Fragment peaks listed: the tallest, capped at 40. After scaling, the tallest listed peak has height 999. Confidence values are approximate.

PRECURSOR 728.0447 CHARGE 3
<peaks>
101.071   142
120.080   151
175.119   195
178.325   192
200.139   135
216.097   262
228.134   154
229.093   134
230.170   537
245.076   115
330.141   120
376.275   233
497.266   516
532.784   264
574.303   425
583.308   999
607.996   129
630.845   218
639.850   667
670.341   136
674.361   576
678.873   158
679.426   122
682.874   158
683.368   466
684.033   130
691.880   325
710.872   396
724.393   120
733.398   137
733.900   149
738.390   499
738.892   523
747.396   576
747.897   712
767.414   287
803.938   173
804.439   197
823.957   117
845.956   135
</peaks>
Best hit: (+229.16)-K(+229.16)AC(+45.99)ADATLSQITNNID
Probability correct: 85%
Monoisotopic mass: 2181.1175 Da; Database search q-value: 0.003; Source protein: Guanine nucleotide-binding protein G(I)/G(S)/G(T) subunit beta-1 (Gnb1, P62874); Protein's organism: Mus musculus; Precursor neutral mass: 2181.112 Da; Peptide ends: one end was not made by the enzyme
Interpreted peaks: 101.071 -> Q immonium | 200.139 -> internal NI-CO | 216.097 -> internal SQ | 228.134 -> internal NI | 229.093 -> internal NN | 230.170 -> cleaved tag | 330.141 -> internal TNN | 497.266 -> b5++ | 532.784 -> b6++ | 574.303 -> b7-H2O++ | 583.308 -> b7++ | 630.845 -> b8-H2O++ | 639.850 -> b8++ | 674.361 -> b9-H2O++ | 683.368 -> b9++ | 738.390 -> b10-H2O++ | 738.892 -> b10-H2O++ M+1 | 747.396 -> b10++ | 747.897 -> b10++ M+1 | 803.938 -> b11++ | 804.439 -> b11++ M+1 | 845.956 -> b12-NH3++

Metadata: In terms of species, the sample is from Mus musculus. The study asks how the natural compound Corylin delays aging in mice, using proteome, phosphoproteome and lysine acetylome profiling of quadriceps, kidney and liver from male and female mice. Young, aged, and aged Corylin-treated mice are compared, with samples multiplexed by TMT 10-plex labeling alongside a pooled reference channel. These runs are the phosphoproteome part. The sample: strain: C57BL/6J; material: quadriceps muscle; extract: TiO2 phosphopeptide enrichment (acetyl-lysine flow-through); sex: female; mixed groups: young, aged, aged + Corylin, pooled reference. Digestion of the proteins employed trypsin. Instrument for these spectra: Orbitrap Fusion Lumos.